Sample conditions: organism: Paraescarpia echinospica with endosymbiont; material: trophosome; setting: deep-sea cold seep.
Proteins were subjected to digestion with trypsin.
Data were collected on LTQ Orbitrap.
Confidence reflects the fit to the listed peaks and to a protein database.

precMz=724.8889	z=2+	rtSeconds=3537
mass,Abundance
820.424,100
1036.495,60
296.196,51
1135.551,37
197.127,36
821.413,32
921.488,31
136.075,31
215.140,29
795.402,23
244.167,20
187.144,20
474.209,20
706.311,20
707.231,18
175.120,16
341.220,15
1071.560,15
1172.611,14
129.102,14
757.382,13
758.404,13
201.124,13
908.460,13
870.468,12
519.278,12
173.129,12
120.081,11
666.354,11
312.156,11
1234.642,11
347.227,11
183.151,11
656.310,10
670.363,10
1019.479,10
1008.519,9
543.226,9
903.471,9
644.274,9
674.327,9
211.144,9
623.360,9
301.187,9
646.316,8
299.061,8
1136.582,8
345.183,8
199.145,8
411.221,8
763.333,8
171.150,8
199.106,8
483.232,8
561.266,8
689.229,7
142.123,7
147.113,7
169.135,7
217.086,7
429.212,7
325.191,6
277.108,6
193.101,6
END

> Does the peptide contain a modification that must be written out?
No, nothing to report.

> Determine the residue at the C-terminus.
Lysine (K)

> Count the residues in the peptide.
14 amino acid residues.

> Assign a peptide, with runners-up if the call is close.
LTVVDTPGFGDSIK
Assignment confidence: 0.99

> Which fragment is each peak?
[(820.424, "y8"), (1036.495, "y10"), (296.196, "b3-H2O"), (1135.551, "y11"), (197.127, "b2-H2O"), (215.140, "b2"), (187.144, "a2"), (129.102, "y1-H2O"), (201.124, "int TV"), (519.278, "y5"), (173.129, "int TV-CO"), (120.081, "Imm-F"), (666.354, "y6"), (1234.642, "y12"), (347.227, "y3"), (1019.479, "y10-NH3"), (903.471, "y9-H2O"), (199.145, "int VV"), (171.150, "int VV-CO"), (199.106, "int TP"), (147.113, "y1")]

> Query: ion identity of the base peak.
The peak at m/z 820.424 is assigned to y8, which represents the last 8 residues (PGFGDSIK), charge 1+.

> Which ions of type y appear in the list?
y1, y3, y5, y6, y8, y10, y11 and y12.

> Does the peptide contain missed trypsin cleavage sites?
No site was missed.

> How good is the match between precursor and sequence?
The theoretical m/z is 724.8852, which gives an error of +5.1 ppm.